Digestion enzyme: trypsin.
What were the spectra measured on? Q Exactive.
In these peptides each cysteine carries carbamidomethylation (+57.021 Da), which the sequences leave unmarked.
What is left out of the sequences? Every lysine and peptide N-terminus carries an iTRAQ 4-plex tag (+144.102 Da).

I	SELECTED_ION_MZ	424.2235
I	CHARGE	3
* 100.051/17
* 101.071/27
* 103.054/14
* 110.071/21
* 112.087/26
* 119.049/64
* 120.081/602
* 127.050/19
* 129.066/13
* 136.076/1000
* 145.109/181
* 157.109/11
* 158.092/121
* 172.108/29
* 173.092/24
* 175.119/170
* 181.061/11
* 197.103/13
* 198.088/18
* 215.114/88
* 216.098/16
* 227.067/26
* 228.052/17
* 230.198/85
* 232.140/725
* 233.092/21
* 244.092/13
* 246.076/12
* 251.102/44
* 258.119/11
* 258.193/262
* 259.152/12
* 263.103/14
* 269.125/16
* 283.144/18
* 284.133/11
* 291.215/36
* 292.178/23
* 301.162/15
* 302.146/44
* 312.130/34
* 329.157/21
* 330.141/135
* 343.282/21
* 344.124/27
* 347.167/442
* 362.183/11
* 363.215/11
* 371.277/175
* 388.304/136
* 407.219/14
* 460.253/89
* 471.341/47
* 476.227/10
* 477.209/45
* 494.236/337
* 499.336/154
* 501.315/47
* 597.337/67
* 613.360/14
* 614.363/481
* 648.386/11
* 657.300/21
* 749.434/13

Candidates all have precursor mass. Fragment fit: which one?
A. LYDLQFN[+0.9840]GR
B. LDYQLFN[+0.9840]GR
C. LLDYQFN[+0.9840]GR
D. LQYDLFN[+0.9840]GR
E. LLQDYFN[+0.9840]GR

Option: E; peptide: LLQDYFN[+0.9840]GR. Matched b and y ions by option: 5 for A, 5 for B, 6 for C, 5 for D and 10 for E.

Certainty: very high, 99%
Peak annotations: 136.076 (imm(Y)), 232.140 (y2), 120.081 (imm(F)), 614.363 (b4), 347.167 (y3), 494.236 (y4), 258.193 (b1), 145.109 (cleaved tag), 371.277 (b2), 175.119 (y1), 499.336 (b3), 330.141 (y3-NH3), 158.092 (y1-NH3), 215.114 (y2-NH3), 230.198 (a1), 597.337 (b4-NH3), 471.341 (a3), 477.209 (y4-NH3), 101.071 (imm(Q)), 112.087 (imm(R-NH3)), 343.282 (a2), 329.157 (y5++), 657.300 (y5), 216.098 (int QD-CO), 263.103 (int FN[+0.9840]), 244.092 (int QD), 157.109 (y1-H2O), 476.227 (y4-H2O)